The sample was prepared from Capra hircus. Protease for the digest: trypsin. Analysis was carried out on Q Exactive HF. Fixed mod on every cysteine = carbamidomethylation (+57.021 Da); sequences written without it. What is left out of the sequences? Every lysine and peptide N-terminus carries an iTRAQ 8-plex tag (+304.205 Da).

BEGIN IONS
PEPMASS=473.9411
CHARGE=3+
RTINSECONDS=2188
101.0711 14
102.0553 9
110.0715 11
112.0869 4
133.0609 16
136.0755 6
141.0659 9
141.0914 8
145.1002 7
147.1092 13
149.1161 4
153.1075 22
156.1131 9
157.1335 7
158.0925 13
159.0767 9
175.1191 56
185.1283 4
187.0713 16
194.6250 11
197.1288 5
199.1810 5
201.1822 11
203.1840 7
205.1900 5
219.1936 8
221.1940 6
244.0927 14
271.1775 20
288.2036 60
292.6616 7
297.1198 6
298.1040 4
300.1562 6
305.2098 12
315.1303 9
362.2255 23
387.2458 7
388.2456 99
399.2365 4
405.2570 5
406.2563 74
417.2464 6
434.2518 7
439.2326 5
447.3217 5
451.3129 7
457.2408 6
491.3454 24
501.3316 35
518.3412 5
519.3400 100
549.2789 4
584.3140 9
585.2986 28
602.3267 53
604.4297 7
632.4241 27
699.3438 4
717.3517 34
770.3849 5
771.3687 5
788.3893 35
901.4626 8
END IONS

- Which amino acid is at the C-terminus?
  Arginine, i.e. R.

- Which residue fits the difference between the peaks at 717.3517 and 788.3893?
  The match is alanine (A): gap 71.0376, residue mass 71.0371.

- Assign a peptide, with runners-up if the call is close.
  * TLLADQGEIR | secure

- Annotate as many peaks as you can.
  175.1191 y1 +R, 288.2036 y2 +I, 417.2464 y3 +E, 602.3267 y5 +QG, 717.3517 y6 +D, 788.3893 y7 +A, 901.4626 y8 +L, 406.2563 b1 +T, 519.3400 b2 +L, 632.4241 b3 +L, 158.0925 y1-17, 271.1775 y2-17, 399.2365 y3-18, 457.2408 y4-17, 584.3140 y5-18, 585.2986 y5-17, 292.6616 y5-18^2, 699.3438 y6-18, 770.3849 y7-18, 771.3687 y7-17, 501.3316 b2-18, 491.3454 a2, 604.4297 a3, 157.1335 int LA-28, 159.0767 int AD-28, 185.1283 int LA, 187.0713 int AD, 244.0927 int DQ, 300.1562 int LAD, 315.1303 int ADQ, 101.0711 Q immonium, 102.0553 E immonium, 112.0869 R-17 immonium, 305.2098 cleaved tag

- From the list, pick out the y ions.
  y1, y2, y3, y5, y6, y7 and y8.

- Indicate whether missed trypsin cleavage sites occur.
  Zero missed sites.

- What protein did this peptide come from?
  Metastasis-associated protein MTA2 (MTA2, G1DGA1), residues 139 to 148 (not unique: other genes encoding it, 1).

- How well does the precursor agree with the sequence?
  With a calculated m/z of 473.9418, the error comes to -1.5 ppm.